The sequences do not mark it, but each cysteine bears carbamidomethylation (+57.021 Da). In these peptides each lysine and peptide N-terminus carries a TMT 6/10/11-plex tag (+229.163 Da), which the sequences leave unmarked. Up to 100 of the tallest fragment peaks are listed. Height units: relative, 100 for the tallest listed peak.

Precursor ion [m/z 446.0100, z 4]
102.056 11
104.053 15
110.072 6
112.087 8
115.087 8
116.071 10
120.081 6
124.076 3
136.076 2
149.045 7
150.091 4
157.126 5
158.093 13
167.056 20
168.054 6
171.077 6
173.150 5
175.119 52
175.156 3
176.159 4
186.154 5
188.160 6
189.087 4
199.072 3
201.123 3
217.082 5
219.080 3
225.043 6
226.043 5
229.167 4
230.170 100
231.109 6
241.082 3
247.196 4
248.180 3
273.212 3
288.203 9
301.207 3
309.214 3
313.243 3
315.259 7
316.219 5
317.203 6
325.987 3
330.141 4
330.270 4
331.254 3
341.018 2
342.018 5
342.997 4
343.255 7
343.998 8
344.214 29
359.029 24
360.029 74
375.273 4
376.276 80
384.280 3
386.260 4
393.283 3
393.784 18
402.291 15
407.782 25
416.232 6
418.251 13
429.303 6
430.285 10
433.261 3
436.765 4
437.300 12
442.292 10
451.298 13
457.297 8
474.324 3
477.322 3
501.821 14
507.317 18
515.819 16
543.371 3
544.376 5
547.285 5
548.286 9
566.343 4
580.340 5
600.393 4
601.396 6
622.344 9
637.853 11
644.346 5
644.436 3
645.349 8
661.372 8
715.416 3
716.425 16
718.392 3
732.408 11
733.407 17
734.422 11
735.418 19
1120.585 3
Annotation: 376.276 is y1 +K; 507.317 is y2 +M; 622.344 is y3 +D; 344.214 is b1 +N; 457.297 is b2 +L; 407.782 is b3^2 +K; 451.298 is b4^2 +S; 515.819 is b5^2 +E; 580.340 is b6^2 +E; 637.853 is b7^2 +D; 442.292 is b4-H2O^2; 316.219 is a1; 429.303 is a2; 102.056 is imm(E); 104.053 is imm(M); 230.170 is cleaved tag
Putative IDs: {"NLKSEEDMK": 0.99}
PTMs: only the fixed ones
Calculated monoisotopic mass: 1780.0009 Da
Precursor error: +5.6 ppm
Source protein: Myoglobin (Mb, P04247)
Order not fixed by the main ion series: none

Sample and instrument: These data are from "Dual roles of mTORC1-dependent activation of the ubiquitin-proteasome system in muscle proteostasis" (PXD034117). Taxonomy: Mus musculus. Recorded for this sample: material: skeletal muscle. Digested with trypsin. Instrument | Q Exactive HF.